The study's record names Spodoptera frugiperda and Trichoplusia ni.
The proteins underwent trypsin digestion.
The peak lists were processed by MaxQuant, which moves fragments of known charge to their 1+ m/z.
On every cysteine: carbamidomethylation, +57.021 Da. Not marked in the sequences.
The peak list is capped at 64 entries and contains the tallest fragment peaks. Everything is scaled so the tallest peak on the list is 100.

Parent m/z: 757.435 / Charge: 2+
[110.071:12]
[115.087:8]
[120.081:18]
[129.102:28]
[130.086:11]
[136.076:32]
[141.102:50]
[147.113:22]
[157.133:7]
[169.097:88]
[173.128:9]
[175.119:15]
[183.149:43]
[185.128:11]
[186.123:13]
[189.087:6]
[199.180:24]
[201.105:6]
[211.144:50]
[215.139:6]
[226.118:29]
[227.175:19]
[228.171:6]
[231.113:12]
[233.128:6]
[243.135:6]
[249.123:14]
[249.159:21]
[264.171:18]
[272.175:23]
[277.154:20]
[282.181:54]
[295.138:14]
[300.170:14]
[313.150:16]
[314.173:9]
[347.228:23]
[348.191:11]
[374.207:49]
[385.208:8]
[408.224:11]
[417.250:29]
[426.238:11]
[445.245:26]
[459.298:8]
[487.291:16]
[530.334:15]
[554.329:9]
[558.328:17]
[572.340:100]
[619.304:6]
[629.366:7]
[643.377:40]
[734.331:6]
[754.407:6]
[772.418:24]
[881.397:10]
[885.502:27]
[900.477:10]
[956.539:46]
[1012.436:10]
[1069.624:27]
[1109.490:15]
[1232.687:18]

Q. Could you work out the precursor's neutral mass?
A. Result 1512.855 Da; calc: (m/z − 1.00728) × 2.

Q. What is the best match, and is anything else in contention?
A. APLYLALEAPQSLK (confidence 99%)

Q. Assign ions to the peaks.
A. y1-18 = 129.102, y1-17 = 130.086, immonium Y = 136.076, a2 = 141.102, y1 = 147.113, int LA-28 = 157.133, b2 = 169.097, int PL-28 = 183.149, int LA = 185.128, int PL = 211.144, int LE-28 = 215.139, int PQ = 226.118, int LE = 243.135, int LY-28 = 249.159, b3-18 = 264.171, int LY = 277.154, b3 = 282.181, int PQS-18 = 295.138, int PQS = 313.150, int ALE = 314.173, y3 = 347.228, int YLA = 348.191, int PLY = 374.207, int ALEA = 385.208, a4 = 417.250, int PQSL = 426.238, b4 = 445.245, int PLYL = 487.291, a5 = 530.334, y5-18 = 554.329, b5 = 558.328, y5 = 572.340, b6 = 629.366, y6 = 643.377, y7-18 = 754.407, y7 = 772.418, y8 = 885.502, y9 = 956.539, y10 = 1069.624, y11 = 1232.687

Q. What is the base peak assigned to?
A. That's y5 at m/z 572.340, in other words the last 5 residues (PQSLK), charge 1+.

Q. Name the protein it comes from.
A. Carbonyl reductase [NADPH] 1-like (LOC118273523, A0A2H1WXI4, Spodoptera frugiperda), residues 246 to 259; number of other genes with the same peptide: 1.

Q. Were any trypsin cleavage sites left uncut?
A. No site was missed.

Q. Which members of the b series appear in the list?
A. b2, b3, b4, b5 and b6.